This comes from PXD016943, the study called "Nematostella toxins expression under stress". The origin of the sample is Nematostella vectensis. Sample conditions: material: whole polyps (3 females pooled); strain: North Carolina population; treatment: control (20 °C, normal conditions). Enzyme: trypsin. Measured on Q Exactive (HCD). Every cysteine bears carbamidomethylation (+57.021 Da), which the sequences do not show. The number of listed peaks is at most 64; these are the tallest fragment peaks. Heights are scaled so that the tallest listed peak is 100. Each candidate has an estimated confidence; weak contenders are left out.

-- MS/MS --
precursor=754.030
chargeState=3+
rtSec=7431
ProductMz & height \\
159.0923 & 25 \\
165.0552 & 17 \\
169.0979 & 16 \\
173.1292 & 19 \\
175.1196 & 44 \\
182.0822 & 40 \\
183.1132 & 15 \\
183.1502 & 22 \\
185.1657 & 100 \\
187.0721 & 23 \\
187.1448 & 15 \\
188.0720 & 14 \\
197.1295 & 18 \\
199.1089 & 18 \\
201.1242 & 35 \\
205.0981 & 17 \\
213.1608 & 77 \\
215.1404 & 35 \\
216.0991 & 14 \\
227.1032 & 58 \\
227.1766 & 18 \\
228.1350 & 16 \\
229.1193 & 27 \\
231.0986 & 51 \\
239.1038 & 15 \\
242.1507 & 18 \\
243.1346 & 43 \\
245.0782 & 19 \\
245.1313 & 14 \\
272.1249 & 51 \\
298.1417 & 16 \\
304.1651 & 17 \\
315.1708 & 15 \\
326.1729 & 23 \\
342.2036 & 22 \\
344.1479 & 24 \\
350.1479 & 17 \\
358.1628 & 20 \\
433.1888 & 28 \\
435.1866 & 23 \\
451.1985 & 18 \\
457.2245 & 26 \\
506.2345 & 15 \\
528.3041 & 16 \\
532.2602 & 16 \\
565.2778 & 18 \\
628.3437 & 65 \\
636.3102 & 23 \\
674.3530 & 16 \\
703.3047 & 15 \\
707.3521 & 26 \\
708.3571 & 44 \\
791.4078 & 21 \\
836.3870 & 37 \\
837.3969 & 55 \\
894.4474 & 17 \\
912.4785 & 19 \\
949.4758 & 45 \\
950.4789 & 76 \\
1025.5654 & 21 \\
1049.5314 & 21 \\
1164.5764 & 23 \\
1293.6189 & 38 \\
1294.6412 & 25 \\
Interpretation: (+43.01)-DLYANTVLSGGSTM(+15.99)YPGIADR, probability 0.40; else anything else, probability 0.60
Ion assignments:
* 175.12 = y1 +R
* 628.34 = y6
* 791.41 = y7 +Y
* 272.12 = b2 +(+43.01)-DL
* 435.19 = b3 +Y
* 703.30 = b6-H2O